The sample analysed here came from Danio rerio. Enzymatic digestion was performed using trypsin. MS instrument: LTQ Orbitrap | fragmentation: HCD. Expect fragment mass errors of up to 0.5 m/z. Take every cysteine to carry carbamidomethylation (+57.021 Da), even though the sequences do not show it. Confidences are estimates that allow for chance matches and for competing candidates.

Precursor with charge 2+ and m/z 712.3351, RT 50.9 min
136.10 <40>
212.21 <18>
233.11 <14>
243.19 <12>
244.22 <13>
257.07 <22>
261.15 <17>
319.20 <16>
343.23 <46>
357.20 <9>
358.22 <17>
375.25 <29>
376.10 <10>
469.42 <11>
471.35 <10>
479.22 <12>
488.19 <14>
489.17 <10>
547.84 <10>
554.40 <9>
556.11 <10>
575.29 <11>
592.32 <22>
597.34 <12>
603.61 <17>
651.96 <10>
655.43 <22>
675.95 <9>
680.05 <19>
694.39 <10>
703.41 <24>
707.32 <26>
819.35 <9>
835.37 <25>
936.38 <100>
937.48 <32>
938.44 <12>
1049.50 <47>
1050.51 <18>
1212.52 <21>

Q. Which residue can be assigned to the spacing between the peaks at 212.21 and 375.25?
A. With a residue mass of 163.06, tyrosine (Y) matches the gap of 163.04.

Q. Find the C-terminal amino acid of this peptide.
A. R = arginine.

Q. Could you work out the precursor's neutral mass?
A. Neutral mass: 1422.656 Da; formula: (m/z − 1.00728) × 2.

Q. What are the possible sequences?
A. NPYITQDICSGR
Match probability: 99%

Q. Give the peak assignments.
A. 936.38 y8; 1049.50 y9; 136.10 Y immonium; 937.48 y8 isotope; 375.25 b3; 707.32 y6; 835.37 y7; 703.41 precursor-H2O++; 592.32 y5; 655.43 y11++; 1212.52 y10; 1050.51 y9 isotope; 212.21 b2; 358.22 b3-NH3; 319.20 y3; 488.19 b4; 479.22 y4; 575.29 y5-NH3; 376.10 b3 isotope; 471.35 b4-NH3; 357.20 b3-H2O

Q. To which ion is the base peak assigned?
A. mz=936.38; ion=y8; description=the last 8 residues (TQDICSGR), charge 1+

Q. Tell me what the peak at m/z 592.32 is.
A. The peak at m/z 592.32 is y5: the last 5 residues (ICSGR), charge 1+.

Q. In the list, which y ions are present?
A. y3, y4, y5, y6, y7, y8, y9, y10 and y11.

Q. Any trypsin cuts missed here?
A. There are none.